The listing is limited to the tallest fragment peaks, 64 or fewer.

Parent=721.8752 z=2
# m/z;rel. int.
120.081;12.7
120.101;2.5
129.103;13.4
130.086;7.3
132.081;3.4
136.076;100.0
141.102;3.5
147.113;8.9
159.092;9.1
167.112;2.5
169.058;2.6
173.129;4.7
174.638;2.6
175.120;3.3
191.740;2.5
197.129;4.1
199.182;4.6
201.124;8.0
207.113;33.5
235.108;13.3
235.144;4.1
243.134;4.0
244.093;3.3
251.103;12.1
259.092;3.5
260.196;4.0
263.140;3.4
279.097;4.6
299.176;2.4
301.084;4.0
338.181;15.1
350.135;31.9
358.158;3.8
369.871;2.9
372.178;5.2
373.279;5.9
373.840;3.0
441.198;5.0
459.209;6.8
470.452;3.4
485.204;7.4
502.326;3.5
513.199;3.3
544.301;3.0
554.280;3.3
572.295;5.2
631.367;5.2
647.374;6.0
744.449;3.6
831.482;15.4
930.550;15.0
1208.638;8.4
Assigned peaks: y1 +K at 147.113, y2 +L at 260.196, y3 +L at 373.279, y4 +E at 502.326, y5 +E at 631.367, y6 +L at 744.449, y7 +S at 831.482, y8 +V at 930.550, y10 +DY at 1208.638, b2 +YA at 235.108, b3 +D at 350.135, b4 +Y at 513.199, y1-H2O at 129.103, y1-NH3 at 130.086, a2 at 207.113, a4 at 485.204, internal SL-CO at 173.129, internal SL at 201.124, internal YV-CO at 235.144, internal LE at 243.134, internal DY-CO at 251.103, internal EE at 259.092, internal YV at 263.140, internal DY at 279.097, internal LEE at 372.178, internal SLEE at 459.209, imm(Y) at 136.076
Possible identities: {"YADYVSLEELLK": 0.99}
Chemical formula: C67H103N13O22
Precursor error: +1.2 ppm
Share of listed intensity explained: 75%
Bonds covered: 10 of 11
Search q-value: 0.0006

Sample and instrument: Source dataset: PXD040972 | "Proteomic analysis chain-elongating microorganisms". Cell pellets lysed by bead beating in TEAB/NaDOC/B-PER, TCA precipitation, reduction, alkylation, trypsin digestion, HLB SPE; nanoLC C18 (EASY-nLC 1200) with Q Exactive Plus Orbitrap, DDA top 10, label-free quantification. Recorded for this sample: organism: Clostridium kluyveri-dominated enrichment culture; material: cell pellet; medium: mineral medium. The protease here was trypsin. Method used for fragmentation: HCD.